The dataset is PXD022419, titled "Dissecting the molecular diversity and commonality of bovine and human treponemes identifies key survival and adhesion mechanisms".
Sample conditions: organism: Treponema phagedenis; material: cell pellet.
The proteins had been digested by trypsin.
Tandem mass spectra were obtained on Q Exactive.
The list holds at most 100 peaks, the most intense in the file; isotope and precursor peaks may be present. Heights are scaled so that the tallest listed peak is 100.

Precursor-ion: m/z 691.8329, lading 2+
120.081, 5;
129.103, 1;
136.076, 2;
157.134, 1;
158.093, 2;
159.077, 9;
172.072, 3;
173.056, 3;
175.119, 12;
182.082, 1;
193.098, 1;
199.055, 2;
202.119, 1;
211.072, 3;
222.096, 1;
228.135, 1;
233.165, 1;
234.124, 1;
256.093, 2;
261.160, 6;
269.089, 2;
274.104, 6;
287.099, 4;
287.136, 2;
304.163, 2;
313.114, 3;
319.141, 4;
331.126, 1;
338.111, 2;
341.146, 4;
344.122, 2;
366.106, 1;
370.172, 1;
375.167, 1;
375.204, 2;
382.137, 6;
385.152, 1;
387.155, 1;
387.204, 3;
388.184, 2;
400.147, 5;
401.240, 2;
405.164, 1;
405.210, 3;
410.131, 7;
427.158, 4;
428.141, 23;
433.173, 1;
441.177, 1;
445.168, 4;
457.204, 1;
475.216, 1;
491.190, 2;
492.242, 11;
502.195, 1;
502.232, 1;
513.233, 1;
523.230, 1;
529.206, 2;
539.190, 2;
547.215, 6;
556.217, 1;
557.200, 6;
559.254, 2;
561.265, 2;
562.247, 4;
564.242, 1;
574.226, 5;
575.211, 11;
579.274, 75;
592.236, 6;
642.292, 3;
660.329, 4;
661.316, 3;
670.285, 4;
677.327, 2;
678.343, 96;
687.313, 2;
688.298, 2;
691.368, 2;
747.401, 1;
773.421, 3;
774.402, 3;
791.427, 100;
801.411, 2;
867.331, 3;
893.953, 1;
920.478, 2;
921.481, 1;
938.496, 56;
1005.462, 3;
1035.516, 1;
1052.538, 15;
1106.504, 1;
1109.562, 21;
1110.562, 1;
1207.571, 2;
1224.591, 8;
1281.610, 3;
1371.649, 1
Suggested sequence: TGDGNFLVSSTER
Probability: 99%
Chemical formula: C57H91N17O23
Calculated monoisotopic mass: 1381.6474 Da
Mass error: +2.8 ppm
Neutral mass: 1381.651 Da
Termini: one end was not made by the enzyme
Order not fixed by the main ion series: none
Peak identities:
175.12  y1
304.16  y2
405.21  y3
492.24  y4
579.27  y5
678.34  y6
791.43  y7
938.50  y8
1052.54  y9
1109.56  y10
1224.59  y11
1281.61  y12
159.08  b2
274.10  b3
331.13  b4
445.17  b5
592.24  b6
158.09  y1-NH3
287.14  y2-NH3
387.20  y3-H2O
388.18  y3-NH3
475.22  y4-NH3
561.27  y5-H2O
562.25  y5-NH3
660.33  y6-H2O
661.32  y6-NH3
773.42  y7-H2O
774.40  y7-NH3
920.48  y8-H2O
1035.52  y9-NH3
1207.57  y11-NH3
256.09  b3-H2O
313.11  b4-H2O
427.16  b5-H2O
428.14  b5-NH3
574.23  b6-H2O
575.21  b6-NH3
687.31  b7-H2O
688.30  b7-NH3
564.24  a6
172.07  int(GN)
173.06  int(GD)
233.17  int(FL-CO)
261.16  int(FL)
287.10  int(DGN)
319.14  int(GNF)
344.12  int(GDGN)
375.20  int(NFL)
405.16  int(SSTE)
120.08  imm F
921.48  y8-H2O 13C
1110.56  y10 13C